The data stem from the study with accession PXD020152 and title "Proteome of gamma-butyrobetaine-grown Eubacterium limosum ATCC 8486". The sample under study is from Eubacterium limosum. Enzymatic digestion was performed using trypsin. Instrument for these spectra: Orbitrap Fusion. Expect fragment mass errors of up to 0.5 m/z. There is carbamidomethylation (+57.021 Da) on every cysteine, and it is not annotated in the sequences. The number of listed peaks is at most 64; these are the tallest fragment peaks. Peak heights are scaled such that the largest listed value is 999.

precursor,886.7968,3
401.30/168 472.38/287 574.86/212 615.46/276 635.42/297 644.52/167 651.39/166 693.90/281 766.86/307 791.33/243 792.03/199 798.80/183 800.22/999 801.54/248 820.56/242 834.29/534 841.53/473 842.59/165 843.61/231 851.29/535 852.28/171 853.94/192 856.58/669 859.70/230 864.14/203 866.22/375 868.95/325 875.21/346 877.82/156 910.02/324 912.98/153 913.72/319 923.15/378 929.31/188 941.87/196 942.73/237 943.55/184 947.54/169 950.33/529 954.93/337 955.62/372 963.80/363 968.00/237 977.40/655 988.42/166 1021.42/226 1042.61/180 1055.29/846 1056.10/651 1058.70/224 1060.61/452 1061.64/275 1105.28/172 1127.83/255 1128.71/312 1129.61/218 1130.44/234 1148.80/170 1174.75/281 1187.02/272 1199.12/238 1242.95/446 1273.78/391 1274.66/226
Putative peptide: GFAEQAETIINVEQN[+0.9840]ATGQLAALLR (75%); else GFAEQAETIINVEQ[+0.9840]NATGQLAALLR (10%); else GFAEQAETIINVEQNATGQ[+0.9840]LAALLR (5%); else GFAEQAETIIN[+0.9840]VEQNATGQLAALLR (5%)
Neutral mass: 2657.369 Da
Labelled peaks (top candidate): y3 (401.30) | y4 (472.38) | y8 (841.53) | y9 (942.73) | y11 (1128.71) | y15(2+) (800.22) | y16(2+) (856.58) | y17(2+) (912.98) | y18(2+) (963.80) | y21(2+) (1127.83) | b8 (834.29) | b9 (947.54) | b10 (1060.61) | b11 (1174.75) | b12 (1273.78) | b20(2+) (1058.70) | b24(2+) (1242.95) | b10-18 (1042.61) | y8+i (842.59) | b10+i (1061.64) | b12+i (1274.66)